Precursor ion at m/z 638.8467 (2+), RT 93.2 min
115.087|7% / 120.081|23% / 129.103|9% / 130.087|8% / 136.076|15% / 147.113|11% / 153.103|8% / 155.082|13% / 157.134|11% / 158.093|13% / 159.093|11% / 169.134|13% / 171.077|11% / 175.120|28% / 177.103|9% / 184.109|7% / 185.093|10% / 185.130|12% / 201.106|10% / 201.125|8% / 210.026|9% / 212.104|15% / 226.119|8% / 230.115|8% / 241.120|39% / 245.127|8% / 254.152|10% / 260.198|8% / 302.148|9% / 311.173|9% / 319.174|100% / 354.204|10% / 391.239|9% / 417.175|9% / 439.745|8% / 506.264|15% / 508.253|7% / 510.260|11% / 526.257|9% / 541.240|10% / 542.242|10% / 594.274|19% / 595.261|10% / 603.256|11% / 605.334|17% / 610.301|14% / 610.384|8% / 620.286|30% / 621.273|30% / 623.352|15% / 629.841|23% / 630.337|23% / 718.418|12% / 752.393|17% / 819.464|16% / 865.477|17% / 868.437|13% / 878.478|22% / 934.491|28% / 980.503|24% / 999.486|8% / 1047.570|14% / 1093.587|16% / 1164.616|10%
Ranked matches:
1. QTIDTIVDMIK (0.99)
Calculated mass: 1275.6744 Da
Mass error: +3.5 ppm
Cleavages seen: 9 of 10
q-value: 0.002
Peptide ends: one end was not made by the enzyme
Fragment annotation:
115.087|7% [none] / 120.081|23% [none] / 129.103|9% [y1-H2O+] / 130.087|8% [y1-NH3+] / 136.076|15% [none] / 147.113|11% [y1+] / 153.103|8% [none] / 155.082|13% [none] / 157.134|11% [none] / 158.093|13% [none] / 159.093|11% [none] / 169.134|13% [none] / 171.077|11% [none] / 175.120|28% [none] / 177.103|9% [none] / 184.109|7% [none] / 185.093|10% [none] / 185.130|12% [none] / 201.106|10% [none] / 201.125|8% [none] / 210.026|9% [none] / 212.104|15% [b2-H2O+] / 226.119|8% [none] / 230.115|8% [b2+] / 241.120|39% [none] / 245.127|8% [none] / 254.152|10% [none] / 260.198|8% [y2+] / 302.148|9% [none] / 311.173|9% [none] / 319.174|100% [none] / 354.204|10% [none] / 391.239|9% [y3+] / 417.175|9% [none] / 439.745|8% [none] / 506.264|15% [y4+] / 508.253|7% [none] / 510.260|11% [none] / 526.257|9% [none] / 541.240|10% [none] / 542.242|10% [b5-NH3+] / 594.274|19% [none] / 595.261|10% [none] / 603.256|11% [none] / 605.334|17% [y5+] / 610.301|14% [none] / 610.384|8% [none] / 620.286|30% [none] / 621.273|30% [none] / 623.352|15% [none] / 629.841|23% [precursor-H2O++] / 630.337|23% [precursor-NH3++] / 718.418|12% [y6+] / 752.393|17% [none] / 819.464|16% [y7+] / 865.477|17% [none] / 868.437|13% [b8-H2O+] / 878.478|22% [none] / 934.491|28% [y8+] / 980.503|24% [none] / 999.486|8% [b9-H2O+] / 1047.570|14% [y9+] / 1093.587|16% [none] / 1164.616|10% [none]

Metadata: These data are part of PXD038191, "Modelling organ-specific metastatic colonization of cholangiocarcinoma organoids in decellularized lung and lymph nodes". The sample was sourced from Homo sapiens. The sample: material: decellularized lung tissue. Digestion: trypsin. Instrument used: Orbitrap Fusion Lumos. Fragmentation used: HCD.